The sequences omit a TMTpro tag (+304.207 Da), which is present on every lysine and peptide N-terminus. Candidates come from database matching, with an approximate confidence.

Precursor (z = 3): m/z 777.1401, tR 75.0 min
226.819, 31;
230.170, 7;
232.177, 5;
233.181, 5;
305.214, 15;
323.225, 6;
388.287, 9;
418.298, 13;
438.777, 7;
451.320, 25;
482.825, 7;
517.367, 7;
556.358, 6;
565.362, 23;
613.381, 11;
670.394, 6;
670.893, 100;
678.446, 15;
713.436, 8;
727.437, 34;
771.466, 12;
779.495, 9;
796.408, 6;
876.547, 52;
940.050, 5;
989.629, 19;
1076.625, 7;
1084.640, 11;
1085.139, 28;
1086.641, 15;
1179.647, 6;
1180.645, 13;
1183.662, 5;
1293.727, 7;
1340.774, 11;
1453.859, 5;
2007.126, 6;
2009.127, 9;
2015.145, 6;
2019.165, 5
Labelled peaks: 451.320 (y1), 565.362 (y2), 678.446 (y3), 779.495 (y4), 876.547 (y5), 438.777 (y5²⁺), 989.629 (y6), 418.298 (b1), 482.825 (b3²⁺), 556.358 (b4²⁺), 613.381 (b5²⁺), 1340.774 (b6), 670.893 (b6²⁺), 1453.859 (b7), 727.437 (b7²⁺), 940.050 (b11²⁺), 1086.641 (y7-H2O), 771.466 (parent-NH3³⁺), 305.214 (whole tag)
Rank 1: LNKFNDLPTLNK
Estimated probability: 0.99
Formula: C88[13C]21H180N20[15N]6O28; Theoretical neutral mass: 2328.3987 Da; Precursor error: -0.1 ppm; Share of listed intensity explained: 66%; Cleavages seen: 10 of 11; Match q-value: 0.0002; Measured neutral mass: 2328.398 Da

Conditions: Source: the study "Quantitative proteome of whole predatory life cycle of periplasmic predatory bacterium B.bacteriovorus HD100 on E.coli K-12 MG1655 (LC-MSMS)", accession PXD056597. Sample organism: Bdellovibrio bacteriovorus HD100. Sample details: strain: HD100 and K-12 MG1655; material: cell pellet; genotype: wild type; medium: Ca/HEPES buffer. Proteins were proteolysed with trypsin. Instrument for these spectra: Orbitrap Fusion Lumos.